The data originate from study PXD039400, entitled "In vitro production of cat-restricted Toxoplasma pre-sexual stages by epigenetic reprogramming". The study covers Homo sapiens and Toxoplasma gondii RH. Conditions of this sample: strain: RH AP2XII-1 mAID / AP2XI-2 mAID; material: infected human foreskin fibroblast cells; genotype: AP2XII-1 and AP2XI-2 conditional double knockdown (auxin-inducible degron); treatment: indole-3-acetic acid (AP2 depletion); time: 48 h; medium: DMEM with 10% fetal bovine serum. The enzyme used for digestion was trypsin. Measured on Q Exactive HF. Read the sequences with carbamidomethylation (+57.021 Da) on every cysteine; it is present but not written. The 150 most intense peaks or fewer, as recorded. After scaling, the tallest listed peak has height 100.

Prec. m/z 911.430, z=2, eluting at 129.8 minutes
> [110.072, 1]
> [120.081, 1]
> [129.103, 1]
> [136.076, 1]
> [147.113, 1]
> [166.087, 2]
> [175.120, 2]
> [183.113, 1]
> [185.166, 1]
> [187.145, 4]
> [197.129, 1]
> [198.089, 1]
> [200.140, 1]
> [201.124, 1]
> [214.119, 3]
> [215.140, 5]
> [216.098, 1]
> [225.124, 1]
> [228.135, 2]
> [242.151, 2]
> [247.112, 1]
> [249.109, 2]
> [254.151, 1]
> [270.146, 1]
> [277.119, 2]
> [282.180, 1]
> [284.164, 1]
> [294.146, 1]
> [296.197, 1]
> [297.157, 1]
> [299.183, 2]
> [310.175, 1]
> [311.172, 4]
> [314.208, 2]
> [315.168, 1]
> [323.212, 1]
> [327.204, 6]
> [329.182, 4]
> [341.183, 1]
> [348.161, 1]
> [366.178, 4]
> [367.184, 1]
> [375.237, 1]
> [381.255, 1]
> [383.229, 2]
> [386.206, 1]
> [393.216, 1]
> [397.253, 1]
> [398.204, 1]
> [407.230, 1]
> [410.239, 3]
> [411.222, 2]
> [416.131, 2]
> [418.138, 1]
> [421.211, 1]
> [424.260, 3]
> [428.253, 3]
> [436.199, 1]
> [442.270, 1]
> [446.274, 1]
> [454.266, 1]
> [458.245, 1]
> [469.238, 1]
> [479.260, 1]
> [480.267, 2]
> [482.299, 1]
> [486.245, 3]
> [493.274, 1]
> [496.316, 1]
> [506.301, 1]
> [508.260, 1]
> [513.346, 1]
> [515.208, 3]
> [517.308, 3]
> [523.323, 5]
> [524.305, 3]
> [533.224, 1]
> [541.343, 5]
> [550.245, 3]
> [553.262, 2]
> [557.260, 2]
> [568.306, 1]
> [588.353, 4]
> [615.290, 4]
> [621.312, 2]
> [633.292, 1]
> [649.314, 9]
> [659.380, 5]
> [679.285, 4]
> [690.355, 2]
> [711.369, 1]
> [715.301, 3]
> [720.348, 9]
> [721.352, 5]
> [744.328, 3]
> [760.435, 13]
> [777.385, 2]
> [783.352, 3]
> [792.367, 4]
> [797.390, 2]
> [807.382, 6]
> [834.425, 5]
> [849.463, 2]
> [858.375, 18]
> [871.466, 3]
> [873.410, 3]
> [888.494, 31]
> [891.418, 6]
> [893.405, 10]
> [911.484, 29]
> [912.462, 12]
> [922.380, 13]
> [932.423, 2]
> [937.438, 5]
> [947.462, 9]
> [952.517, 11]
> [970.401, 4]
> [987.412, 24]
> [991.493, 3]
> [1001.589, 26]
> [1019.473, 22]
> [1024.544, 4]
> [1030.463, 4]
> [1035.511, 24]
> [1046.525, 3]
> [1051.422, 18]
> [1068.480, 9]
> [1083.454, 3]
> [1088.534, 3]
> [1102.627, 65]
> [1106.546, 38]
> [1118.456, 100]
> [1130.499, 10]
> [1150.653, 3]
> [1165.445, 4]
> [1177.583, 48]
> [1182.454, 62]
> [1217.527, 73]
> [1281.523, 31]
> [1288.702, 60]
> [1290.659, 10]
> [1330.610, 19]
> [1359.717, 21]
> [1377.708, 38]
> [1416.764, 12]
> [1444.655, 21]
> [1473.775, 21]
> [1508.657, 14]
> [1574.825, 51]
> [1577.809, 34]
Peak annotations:
  175.120 y1
  436.199 y3
  550.245 y4
  679.285 y5
  922.380 y7
  1051.422 y8
  1182.454 y9
  1281.523 y10
  1508.657 y12
  215.140 b2
  314.208 b3
  428.253 b4
  541.343 b5
  486.245 y4-CH4SO
  533.224 y4-NH3
  615.290 y5-CH4SO
  744.328 y6-CH4SO
  858.375 y7-CH4SO
  987.412 y8-CH4SO
  1118.456 y9-CH4SO
  1165.445 y9-NH3
  1217.527 y10-CH4SO
  1330.610 y11-CH4SO
  1444.655 y12-CH4SO
  197.129 b2-H2O
  296.197 b3-H2O
  410.239 b4-H2O
  411.222 b4-NH3
  523.323 b5-H2O
  524.305 b5-NH3
  187.145 a2
  513.346 a5
Hits:
1. TLVNLVMENEENNM[Oxidation]R, probability 99%
Formula: C73H124N22O28S2 | Calculated mass: 1820.8397 Da | Intensity explained: 36% | Bonds covered: 11 of 14 | Neutral mass: 1820.845 Da